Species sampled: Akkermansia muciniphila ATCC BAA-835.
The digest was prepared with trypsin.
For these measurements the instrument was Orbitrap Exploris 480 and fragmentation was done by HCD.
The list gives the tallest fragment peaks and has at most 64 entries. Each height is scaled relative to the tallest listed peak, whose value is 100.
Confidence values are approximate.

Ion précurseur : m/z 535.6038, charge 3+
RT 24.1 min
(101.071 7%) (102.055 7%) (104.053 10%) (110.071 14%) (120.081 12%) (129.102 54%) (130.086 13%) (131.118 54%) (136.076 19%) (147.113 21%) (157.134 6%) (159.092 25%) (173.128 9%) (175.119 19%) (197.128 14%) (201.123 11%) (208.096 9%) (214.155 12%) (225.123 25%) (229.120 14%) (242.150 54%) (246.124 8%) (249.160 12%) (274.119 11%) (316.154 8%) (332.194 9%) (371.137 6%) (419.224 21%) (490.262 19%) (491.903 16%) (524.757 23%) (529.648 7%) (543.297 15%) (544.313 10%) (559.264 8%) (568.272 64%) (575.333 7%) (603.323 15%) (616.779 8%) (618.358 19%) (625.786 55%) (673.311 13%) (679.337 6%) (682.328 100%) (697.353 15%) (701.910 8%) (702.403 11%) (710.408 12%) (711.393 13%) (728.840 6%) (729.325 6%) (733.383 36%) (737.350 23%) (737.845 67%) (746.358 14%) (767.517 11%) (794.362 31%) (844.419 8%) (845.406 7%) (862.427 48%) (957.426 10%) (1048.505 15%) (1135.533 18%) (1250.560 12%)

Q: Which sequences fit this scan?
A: LQLDSWEDKASGQK, probability 99%

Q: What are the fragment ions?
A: 101.071: immonium Q, 102.055: immonium E, 129.102: y1-H2O+, 130.086: y1-NH3+, 147.113: y1+, 159.092: immonium W, 201.123: internal LD-CO, 214.155: a2+, 225.123: b2-NH3+, 229.120: internal LD, 242.150: b2+, 246.124: internal SW-CO, 274.119: internal SW, 332.194: y3+, 419.224: y4+, 490.262: y5+, 524.757: y9++, 559.264: y10-H2O++, 568.272: y10++, 616.779: y11-H2O++, 618.358: y6+, 625.786: y11++, 682.328: y12++, 733.383: y7+, 737.350: y13-H2O++, 737.845: y13-NH3++, 746.358: y13++, 844.419: y8-H2O+, 845.406: y8-NH3+, 862.427: y8+, 1048.505: y9+, 1135.533: y10+, 1250.560: y11+

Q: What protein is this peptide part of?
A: Single-stranded DNA-binding protein (Amuc_1863, B2UN66), residues 81 to 94.